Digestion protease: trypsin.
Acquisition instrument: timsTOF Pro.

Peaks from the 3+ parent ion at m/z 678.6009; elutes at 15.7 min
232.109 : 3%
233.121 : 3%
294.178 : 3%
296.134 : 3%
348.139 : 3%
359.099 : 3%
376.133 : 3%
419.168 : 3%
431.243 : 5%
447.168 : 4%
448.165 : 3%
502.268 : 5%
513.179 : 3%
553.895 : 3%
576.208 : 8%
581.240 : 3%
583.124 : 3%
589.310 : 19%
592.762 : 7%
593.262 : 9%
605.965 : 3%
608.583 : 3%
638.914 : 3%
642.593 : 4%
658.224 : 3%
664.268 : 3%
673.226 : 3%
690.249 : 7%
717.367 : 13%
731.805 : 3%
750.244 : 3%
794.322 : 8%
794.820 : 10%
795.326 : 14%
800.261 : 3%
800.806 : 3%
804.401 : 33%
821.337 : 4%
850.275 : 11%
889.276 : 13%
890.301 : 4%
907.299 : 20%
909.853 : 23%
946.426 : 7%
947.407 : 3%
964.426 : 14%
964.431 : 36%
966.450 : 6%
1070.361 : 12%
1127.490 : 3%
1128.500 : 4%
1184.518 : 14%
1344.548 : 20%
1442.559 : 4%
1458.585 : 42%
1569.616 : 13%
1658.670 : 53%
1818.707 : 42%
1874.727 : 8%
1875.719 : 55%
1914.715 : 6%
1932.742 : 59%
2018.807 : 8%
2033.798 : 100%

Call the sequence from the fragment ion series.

The precursor, m/z 678.6009 with charge state 3+, has neutral mass 2032.781 Da.

y ladder, starting at 19.018 for water plus a proton, read from the C-terminus:
y2 294.178: +275.160 = possibly F + K (order not shown)
y3 431.243: +137.065 = H
y4 502.268: +71.025 = A
y5 589.310: +87.042 = S
y6 717.367: +128.057 = Q
y7 804.401: +87.034 = S
y8 964.431: +160.030 = C(+57.02)
y9 1127.490: +163.059 = Y
y10 1184.518: +57.028 = G
y11 1344.548: +160.030 = C(+57.02)
y12 1458.585: +114.037 = N
y14 1658.670: +200.085 = possibly A + E (order not shown)
y15 1818.707: +160.037 = C(+57.02)
y16 1875.719: +57.012 = G
y17 1932.742: +57.023 = G
From: last y ion; to: whole peptide (MH+); difference: 101.05 = T

b series (read from the N-terminus; start 1.007, a proton):
b(n) 376.133: +375.126 = a gap, left open
b(n) 447.168: +71.035 = A
b(n) 576.208: +129.040 = E
b(n) 690.249: +114.041 = N
b(n) 850.275: +160.026 = C(+57.02)
b(n) 907.299: +57.024 = G
b(n) 1070.361: +163.062 = Y

What the steps support is TGGC[+57.0215]AENC[+57.0215]GYC[+57.0215]SQSAH<gap 275.160>; they leave the rest open.

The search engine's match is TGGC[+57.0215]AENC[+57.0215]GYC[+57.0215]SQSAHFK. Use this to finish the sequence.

275.160 Da is FK, whose residues add up to 275.163.
Total: 2032.783 Da calculated, 2032.781 Da from the precursor.

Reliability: 99%
Marked peaks: 294.178 y2, 296.134 internal-SAH, 376.133 b4, 419.168 a5, 431.243 y3, 447.168 b5, 502.268 y4, 576.208 b6, 589.310 y5, 592.762 y10²⁺, 593.262 y10²⁺ 13C, 664.268 y11-NH3²⁺, 673.226 b7-NH3, 690.249 b7, 717.367 y6, 794.322 y13²⁺, 794.820 y13²⁺ 13C, 795.326 y13²⁺ 13C2, 804.401 y7, 821.337 y14-NH3²⁺, 850.275 b8, 907.299 b9, 909.853 y15²⁺, 946.426 y8-H2O, 947.407 y8-NH3, 964.431 y8, 1070.361 b10, 1127.490 y9, 1128.500 y9 13C, 1184.518 y10, 1344.548 y11, 1458.585 y12, 1569.616 y13-H2O, 1658.670 y14, 1818.707 y15, 1875.719 y16, 1914.715 y17-H2O, 1932.742 y17, 2033.798 precursor